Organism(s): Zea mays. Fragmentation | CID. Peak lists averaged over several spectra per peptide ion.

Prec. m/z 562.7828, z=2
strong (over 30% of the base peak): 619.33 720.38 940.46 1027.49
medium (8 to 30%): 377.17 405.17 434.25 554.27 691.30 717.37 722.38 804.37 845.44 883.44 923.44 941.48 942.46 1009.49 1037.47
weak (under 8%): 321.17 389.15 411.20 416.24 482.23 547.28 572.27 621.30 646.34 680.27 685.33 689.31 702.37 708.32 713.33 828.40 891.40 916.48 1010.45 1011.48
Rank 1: PSGYTGQLSSK
Confidence in the match: 0.99
Modified residues: none
Calculated mass: 1123.5510 Da
Share of listed intensity explained: 77%
Assignments:
- y3, 321.17
- a4, 377.17
- b4, 405.17
- y4-H2O, 416.24
- y4, 434.25
- p-NH3(2+), 554.27
- y6, 619.33
- b7, 691.30
- y7-H2O, 702.37
- y7, 720.38
- b8, 804.37
- y8, 883.44
- b9, 891.40
- y9-NH3, 923.44
- y9, 940.46
- y9+i, 941.48
- y10-H2O, 1009.49
- y10, 1027.49